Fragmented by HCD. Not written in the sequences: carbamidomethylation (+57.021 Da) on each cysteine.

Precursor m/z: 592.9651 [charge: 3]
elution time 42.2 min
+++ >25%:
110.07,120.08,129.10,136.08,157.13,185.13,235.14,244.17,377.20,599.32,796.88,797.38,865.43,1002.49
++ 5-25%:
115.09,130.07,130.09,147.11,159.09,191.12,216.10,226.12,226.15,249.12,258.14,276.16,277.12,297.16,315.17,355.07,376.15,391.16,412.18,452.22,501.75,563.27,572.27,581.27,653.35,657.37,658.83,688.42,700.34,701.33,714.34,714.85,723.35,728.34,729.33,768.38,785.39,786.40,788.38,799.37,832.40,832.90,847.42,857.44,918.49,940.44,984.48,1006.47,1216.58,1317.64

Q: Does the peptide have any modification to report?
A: None to report.

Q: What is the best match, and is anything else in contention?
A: LAFENSLHPDYITEK (secure, 99%)

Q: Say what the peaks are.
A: y1 at 147.11, y2 at 276.16, y3 at 377.20, y5 at 653.35, y6 at 768.38, y7 at 865.43, y8 at 1002.49, y8++ at 501.75, y11++ at 658.83, y12++ at 723.35, y13++ at 796.88, y14++ at 832.40, b2 at 185.13, y1-H2O at 129.10, y1-NH3 at 130.09, y2-H2O at 258.14, y7-H2O at 847.42, y8-H2O at 984.48, y12-H2O++ at 714.34, y13-NH3++ at 788.38, a2 at 157.13, int(FE-CO) at 249.12, int(FE) at 277.12, int(NSL-H2O) at 297.16, int(NSL) at 315.17, int(PDY) at 376.15, int(FEN) at 391.16, int(NSLH) at 452.22, immonium H at 110.07, immonium F at 120.08, immonium Y at 136.08, y12-H2O++ M+1 at 714.85, y13++ M+1 at 797.38, y14++ M+1 at 832.90

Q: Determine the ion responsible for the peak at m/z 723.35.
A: m/z 723.35 is labelled y12++, which refers to the last 12 residues (ENSLHPDYITEK), charge 2+.